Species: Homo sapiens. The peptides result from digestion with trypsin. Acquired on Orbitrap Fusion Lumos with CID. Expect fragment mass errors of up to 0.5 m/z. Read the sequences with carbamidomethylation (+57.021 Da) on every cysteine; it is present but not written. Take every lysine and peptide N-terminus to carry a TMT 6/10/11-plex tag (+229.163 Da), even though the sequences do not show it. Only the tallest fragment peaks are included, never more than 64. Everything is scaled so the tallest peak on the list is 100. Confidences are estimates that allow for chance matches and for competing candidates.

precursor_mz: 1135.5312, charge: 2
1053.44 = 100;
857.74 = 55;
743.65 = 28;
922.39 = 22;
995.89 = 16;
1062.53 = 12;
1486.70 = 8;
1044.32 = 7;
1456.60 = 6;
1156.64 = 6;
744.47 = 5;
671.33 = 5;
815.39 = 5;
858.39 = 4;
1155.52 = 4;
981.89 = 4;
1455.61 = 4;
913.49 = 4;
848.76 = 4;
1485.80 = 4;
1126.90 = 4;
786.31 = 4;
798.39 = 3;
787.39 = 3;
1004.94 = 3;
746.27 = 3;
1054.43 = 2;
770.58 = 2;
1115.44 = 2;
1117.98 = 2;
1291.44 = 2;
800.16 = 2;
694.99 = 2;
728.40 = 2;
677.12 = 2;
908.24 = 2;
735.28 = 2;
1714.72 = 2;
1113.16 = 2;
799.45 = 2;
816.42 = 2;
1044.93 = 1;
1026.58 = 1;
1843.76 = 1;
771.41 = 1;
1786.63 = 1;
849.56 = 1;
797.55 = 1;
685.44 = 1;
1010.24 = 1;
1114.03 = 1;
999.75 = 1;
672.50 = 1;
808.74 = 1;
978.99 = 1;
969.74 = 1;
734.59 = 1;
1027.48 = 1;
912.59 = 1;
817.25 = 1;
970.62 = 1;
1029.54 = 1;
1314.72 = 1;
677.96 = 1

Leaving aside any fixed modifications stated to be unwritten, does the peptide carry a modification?
Modifications to report: none.

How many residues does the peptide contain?
19 residues long.

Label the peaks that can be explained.
671.33: b3
672.50: b3 isotope
743.65: b13++
798.39: b5-NH3
799.45: b5-NH3 isotope
815.39: b5
816.42: b5 isotope
857.74: b15++
922.39: b16++
995.89: b17++
1053.44: b18++
1115.44: y10
1155.52: b9
1455.61: y14
1485.80: b13

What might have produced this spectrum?
RVWGSPGGEGTGDLDEFDF (0.99)

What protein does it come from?
Protein OS-9 (OS9, Q13438), residues 649 to 667.